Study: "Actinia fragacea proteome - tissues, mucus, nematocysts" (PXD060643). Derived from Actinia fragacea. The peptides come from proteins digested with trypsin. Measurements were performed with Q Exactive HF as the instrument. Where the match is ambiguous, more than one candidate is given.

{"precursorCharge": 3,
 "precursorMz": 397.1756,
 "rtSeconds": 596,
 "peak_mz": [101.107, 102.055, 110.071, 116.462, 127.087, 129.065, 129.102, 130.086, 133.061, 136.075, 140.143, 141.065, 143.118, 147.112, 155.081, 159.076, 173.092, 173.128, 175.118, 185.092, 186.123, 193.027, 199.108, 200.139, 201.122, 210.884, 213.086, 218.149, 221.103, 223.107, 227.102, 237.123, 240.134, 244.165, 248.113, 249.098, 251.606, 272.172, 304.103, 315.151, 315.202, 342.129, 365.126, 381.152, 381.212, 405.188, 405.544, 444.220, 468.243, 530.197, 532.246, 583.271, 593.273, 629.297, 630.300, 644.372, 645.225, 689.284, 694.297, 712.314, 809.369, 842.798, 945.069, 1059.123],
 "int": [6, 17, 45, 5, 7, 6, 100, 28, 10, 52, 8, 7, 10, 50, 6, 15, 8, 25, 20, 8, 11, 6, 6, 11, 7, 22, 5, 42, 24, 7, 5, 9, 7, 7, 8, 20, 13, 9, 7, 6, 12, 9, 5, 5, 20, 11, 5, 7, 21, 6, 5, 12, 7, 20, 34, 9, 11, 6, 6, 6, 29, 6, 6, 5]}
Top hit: DQHPEDSYAK
Assignment confidence: 0.99
Close rivals: none close
Chemical formula: C50H72N14O20; Error: +0.2 ppm; Intensity explained: 51%; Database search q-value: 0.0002; Protein: Calcium-transporting ATPase (LOC116299017, A0A6P8IDH5); Position in protein: 504-513; Precursor neutral mass: 1188.505 Da; Order taken from the database: D1-H3
Ion assignments:
y1	147.112
y2	218.149
y3	381.212
y4	468.243
y5	583.271
y6	712.314
y7	809.369
y7 2+	405.188
b3	381.152
y1-H2O	129.102
y1-NH3	130.086
y2-H2O	200.139
y2-NH3	201.122
y6-H2O	694.297
PED internal	342.129
immonium K	101.107
immonium E	102.055
immonium H	110.071
immonium Y	136.075